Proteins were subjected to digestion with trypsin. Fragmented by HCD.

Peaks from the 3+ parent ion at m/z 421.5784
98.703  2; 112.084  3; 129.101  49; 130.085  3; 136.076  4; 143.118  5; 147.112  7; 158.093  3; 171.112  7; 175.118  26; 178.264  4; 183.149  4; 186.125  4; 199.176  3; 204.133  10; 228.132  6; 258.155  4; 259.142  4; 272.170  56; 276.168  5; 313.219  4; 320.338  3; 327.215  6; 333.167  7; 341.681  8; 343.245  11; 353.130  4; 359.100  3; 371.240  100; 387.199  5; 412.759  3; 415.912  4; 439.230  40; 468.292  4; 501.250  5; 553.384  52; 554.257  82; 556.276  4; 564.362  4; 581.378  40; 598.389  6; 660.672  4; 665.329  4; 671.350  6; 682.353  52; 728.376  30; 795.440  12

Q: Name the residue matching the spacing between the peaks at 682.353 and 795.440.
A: The gap is 113.087, which matches leucine or isoleucine (L/I), residue mass 113.084.

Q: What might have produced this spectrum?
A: RTLPLKDYTR [0.99]

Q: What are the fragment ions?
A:
371.240  b3+
554.257  y4+
553.384  a5+
682.353  y5+
581.378  b5+
439.230  y3+
175.118  y1+
795.440  y6+
343.245  a3+
341.681  y5++
333.167  y5-NH3++
276.168  y2+
258.155  b2+
186.125  b3++
665.329  y5-NH3+
136.076  imm Y
259.142  y2-NH3+
468.292  b4+
412.759  b7++
158.093  y1-NH3+

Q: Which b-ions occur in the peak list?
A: b2, b3, b4, b5 and b7.

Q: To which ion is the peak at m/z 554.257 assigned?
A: That's y4+ at m/z 554.257, in other words the last 4 residues (DYTR), charge 1+.

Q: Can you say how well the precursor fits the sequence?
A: The theoretical m/z is 421.5787, which gives an error of -0.7 ppm.

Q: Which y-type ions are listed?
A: y1, y2, y3, y4, y5 and y6.